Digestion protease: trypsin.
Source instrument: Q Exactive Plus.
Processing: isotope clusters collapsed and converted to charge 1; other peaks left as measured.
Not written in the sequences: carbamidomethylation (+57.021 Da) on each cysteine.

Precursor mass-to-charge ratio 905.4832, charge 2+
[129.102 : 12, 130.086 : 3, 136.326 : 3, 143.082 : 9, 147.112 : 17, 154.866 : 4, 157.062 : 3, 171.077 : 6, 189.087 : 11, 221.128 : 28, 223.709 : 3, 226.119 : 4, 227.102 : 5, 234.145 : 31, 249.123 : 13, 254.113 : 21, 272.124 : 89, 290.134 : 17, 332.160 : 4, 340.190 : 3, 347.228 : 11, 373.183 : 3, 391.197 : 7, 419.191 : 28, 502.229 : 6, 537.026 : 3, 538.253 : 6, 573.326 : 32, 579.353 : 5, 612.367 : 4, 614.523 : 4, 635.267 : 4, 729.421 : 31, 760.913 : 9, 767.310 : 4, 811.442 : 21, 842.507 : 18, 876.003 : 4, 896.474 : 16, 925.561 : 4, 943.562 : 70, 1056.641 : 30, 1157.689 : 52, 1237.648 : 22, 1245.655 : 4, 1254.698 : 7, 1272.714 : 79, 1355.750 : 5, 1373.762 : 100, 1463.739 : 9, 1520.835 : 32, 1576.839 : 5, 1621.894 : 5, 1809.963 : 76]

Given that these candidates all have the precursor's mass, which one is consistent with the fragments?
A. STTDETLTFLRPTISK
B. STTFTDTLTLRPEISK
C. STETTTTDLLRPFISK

STTFTDTLTLRPEISK, choice B. For the b and y ions, the match counts are 11 for A, 22 for B and 8 for C.

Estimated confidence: 99%
Fragment ions: 129.102 y1-H2O | 130.086 y1-NH3 | 147.112 y1 | 171.077 b2-H2O | 189.087 b2 | 221.128 int(TF-CO) | 227.102 int(PE) | 234.145 y2 | 249.123 int(TF) | 272.124 b3-H2O | 290.134 b3 | 347.228 y3 | 419.191 b4-H2O | 538.253 b5 | 573.326 y5 | 579.353 y10++ | 635.267 b6-H2O | 729.421 y6 | 760.913 y13++ | 811.442 y14++ | 842.507 y7 | 896.474 parent-H2O++ | 925.561 y8-H2O | 943.562 y8 | 1056.641 y9 | 1157.689 y10 | 1237.648 b11 | 1254.698 y11-H2O | 1272.714 y11 | 1355.750 y12-H2O | 1373.762 y12 | 1463.739 b13 | 1520.835 y13 | 1576.839 b14 | 1621.894 y14 | 1809.963 parent